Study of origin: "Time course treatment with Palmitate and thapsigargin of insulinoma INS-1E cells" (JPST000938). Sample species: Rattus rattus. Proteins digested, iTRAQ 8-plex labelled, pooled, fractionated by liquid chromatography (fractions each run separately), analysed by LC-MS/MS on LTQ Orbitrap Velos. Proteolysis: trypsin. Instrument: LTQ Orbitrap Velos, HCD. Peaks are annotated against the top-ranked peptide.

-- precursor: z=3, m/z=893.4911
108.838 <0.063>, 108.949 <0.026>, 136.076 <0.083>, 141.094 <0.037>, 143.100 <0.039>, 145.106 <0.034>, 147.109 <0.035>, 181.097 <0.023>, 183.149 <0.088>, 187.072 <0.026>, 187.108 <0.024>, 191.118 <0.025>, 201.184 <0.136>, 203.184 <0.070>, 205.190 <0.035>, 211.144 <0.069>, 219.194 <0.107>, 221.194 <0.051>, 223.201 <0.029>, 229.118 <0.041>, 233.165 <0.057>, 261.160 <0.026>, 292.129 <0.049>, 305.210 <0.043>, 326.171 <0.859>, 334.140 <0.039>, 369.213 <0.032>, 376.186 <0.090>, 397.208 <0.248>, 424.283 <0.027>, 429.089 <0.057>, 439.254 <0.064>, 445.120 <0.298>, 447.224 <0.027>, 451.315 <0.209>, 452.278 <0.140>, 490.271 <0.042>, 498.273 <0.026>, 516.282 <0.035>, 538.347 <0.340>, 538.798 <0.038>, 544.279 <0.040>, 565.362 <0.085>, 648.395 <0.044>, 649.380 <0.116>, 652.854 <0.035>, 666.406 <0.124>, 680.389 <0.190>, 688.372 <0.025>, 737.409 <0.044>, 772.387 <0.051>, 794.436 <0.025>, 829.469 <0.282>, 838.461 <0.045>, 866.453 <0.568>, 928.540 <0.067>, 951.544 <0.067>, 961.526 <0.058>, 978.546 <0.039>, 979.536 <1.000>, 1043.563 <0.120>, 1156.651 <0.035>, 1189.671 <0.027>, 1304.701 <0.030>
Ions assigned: 451.315 is y1, 538.347 is y2, 666.406 is y3, 829.469 is y4, 928.540 is y5, 1043.563 is y6, 1156.651 is y7, 452.278 is b1, 565.362 is b2, 680.389 is b3, 737.409 is b4, 866.453 is b5, 979.536 is b6, 1189.671 is b8, 1304.701 is b9, 648.395 is y3-H2O, 649.380 is y3-NH3, 961.526 is b6-H2O, 424.283 is a1, 838.461 is a5, 951.544 is a6, 183.149 is internal LP-CO, 187.072 is internal GE, 211.144 is internal LP, 229.118 is internal LD, 233.165 is internal FI-CO, 261.160 is internal FI, 292.129 is internal YQ, 326.171 is internal PLD, 334.140 is internal DAF, 376.186 is internal FID, 397.208 is internal GELP, 439.254 is internal LPLD, 447.224 is internal LDAF, 544.279 is internal PLDAF, 136.076 is Imm-Y, 305.210 is whole tag
Peptide call: [iTRAQ8plex]-FLDGELPLDAFIDVYQSK[iTRAQ8plex]
Conf.: 99%
Other candidates: none close
Modifications: an iTRAQ 8-plex tag on the N-terminus and an iTRAQ 8-plex tag on K18
Elemental formula: C111[13C]14H192N26[15N]2O36
Calculated mass: 2677.4464 Da
Explained intensity: 79%
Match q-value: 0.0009
Protein: VPS37B subunit of ESCRT-I (Vps37b, A0A8I6ACY9)
Position in protein: 133-150
Observed mass: 2677.451 Da
Order not shown by the fragments: P7-L8, A10-F11